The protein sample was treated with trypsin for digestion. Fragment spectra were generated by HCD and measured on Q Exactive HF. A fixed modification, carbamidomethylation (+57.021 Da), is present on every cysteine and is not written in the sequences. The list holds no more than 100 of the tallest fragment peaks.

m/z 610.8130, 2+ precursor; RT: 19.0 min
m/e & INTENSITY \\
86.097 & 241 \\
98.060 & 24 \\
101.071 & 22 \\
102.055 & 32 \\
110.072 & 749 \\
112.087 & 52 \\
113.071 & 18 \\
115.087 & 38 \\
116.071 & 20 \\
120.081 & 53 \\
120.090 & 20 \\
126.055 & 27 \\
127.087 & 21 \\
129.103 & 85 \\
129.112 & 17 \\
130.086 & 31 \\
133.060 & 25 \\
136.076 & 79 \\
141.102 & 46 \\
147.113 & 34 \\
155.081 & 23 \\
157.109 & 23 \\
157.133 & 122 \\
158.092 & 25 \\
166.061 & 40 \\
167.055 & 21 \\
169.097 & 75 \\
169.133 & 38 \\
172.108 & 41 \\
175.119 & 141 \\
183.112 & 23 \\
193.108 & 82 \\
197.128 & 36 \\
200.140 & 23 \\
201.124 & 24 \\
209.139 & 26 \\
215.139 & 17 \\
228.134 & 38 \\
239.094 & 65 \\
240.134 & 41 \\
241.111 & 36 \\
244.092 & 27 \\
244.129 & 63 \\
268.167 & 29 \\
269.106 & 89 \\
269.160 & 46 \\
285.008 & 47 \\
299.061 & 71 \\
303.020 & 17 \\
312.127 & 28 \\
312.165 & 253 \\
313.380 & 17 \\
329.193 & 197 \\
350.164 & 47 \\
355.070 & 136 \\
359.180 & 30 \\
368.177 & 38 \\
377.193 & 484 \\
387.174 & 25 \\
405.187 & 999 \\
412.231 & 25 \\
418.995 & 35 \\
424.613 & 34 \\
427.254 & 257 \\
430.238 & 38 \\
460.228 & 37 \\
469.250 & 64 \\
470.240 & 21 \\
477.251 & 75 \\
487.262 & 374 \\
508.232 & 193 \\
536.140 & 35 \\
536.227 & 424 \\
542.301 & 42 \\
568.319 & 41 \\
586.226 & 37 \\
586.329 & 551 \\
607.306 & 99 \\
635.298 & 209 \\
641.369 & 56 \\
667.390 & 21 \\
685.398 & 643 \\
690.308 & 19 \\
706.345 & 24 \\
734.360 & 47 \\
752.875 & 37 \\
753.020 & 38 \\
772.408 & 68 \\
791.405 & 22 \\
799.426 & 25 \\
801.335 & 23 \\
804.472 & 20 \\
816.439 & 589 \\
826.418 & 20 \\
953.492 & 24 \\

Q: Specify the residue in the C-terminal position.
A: R (arginine).

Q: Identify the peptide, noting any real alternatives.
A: {"[-17.0265]-QGVHMVVGTPGR": 0.99}

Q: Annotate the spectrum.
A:
m/z 405.187: b(4)
m/z 110.072: imm(H)
m/z 685.398: y(7)
m/z 816.439: y(8)
m/z 586.329: y(6)
m/z 377.193: a(4)
m/z 536.227: b(5)
m/z 487.262: y(5)
m/z 312.165: y(3)-NH3
m/z 635.298: b(6)
m/z 329.193: y(3)
m/z 508.232: a(5)
m/z 175.119: y(1)
m/z 269.106: internal HM
m/z 477.251: y(9)^2+
m/z 469.250: y(5)-H2O
m/z 112.087: imm(R-NH3)
m/z 734.360: b(7)
m/z 240.134: a(3)
m/z 568.319: y(6)-H2O
m/z 430.238: y(4)
m/z 368.177: internal VHM
m/z 241.111: internal HM-CO
m/z 387.174: b(4)-H2O
m/z 158.092: y(1)-NH3
m/z 412.231: y(4)-H2O
m/z 953.492: y(9)
m/z 157.109: y(1)-H2O
m/z 155.081: internal PG
m/z 101.071: imm(Q)
m/z 470.240: y(5)-NH3
m/z 667.390: y(7)-H2O
m/z 127.087: internal PG-CO
m/z 129.112: imm(R)